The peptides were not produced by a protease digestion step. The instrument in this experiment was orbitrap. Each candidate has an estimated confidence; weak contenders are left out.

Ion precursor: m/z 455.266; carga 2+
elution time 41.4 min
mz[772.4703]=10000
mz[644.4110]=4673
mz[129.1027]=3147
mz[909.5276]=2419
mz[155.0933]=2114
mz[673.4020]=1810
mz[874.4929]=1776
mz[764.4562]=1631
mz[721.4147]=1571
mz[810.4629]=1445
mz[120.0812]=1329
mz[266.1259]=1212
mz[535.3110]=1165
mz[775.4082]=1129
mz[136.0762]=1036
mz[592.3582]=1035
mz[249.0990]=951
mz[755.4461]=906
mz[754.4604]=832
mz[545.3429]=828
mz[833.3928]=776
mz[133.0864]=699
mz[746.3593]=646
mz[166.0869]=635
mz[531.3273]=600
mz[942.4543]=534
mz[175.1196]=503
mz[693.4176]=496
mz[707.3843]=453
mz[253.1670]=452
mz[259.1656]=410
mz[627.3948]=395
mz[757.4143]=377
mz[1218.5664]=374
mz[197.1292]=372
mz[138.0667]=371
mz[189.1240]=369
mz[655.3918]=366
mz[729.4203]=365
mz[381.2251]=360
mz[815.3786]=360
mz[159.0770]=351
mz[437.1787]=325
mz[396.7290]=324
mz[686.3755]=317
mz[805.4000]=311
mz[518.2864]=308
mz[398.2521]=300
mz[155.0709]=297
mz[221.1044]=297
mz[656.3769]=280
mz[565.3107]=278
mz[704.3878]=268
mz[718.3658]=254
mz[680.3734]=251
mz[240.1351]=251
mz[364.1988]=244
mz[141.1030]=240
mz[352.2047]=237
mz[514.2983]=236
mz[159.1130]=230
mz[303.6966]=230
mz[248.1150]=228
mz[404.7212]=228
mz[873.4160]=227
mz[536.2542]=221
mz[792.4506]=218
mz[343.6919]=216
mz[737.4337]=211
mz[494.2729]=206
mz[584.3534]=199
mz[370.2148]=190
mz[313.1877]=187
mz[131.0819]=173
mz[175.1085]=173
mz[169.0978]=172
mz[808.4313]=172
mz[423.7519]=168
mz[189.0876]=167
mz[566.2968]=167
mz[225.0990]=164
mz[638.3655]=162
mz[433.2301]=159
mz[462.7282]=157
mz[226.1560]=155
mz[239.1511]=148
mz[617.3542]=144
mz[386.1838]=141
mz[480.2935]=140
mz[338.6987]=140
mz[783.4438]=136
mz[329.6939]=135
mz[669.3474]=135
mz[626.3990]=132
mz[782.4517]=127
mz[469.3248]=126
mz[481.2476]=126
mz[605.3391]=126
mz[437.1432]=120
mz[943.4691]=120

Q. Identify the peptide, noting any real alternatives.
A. HQLRVSAV
Assignment confidence: confident, 99%
Could also be: none

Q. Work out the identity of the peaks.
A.
m/z 772.4703: y7+
m/z 644.4110: y6+
m/z 909.5276: precursor+
m/z 764.4562: a7+
m/z 721.4147: b6+
m/z 266.1259: b2+
m/z 535.3110: b4+
m/z 249.0990: b2-NH3+
m/z 755.4461: y7-NH3+
m/z 754.4604: y7-H2O+
m/z 531.3273: y5+
m/z 693.4176: a6+
m/z 189.1240: y2+
m/z 159.0770: internal SA
m/z 396.7290: b7++
m/z 518.2864: b4-NH3+
m/z 398.2521: internal QLR
m/z 704.3878: b6-NH3+
m/z 352.2047: b6-H2O++
m/z 514.2983: y5-NH3+
m/z 248.1150: b2-H2O+
m/z 792.4506: b7+
m/z 131.0819: internal SA-CO
m/z 617.3542: b5-NH3+
m/z 626.3990: y6-H2O+

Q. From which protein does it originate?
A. F-box/WD repeat-containing protein 8 (FBXW8, Q8N3Y1), residues 474 to 481.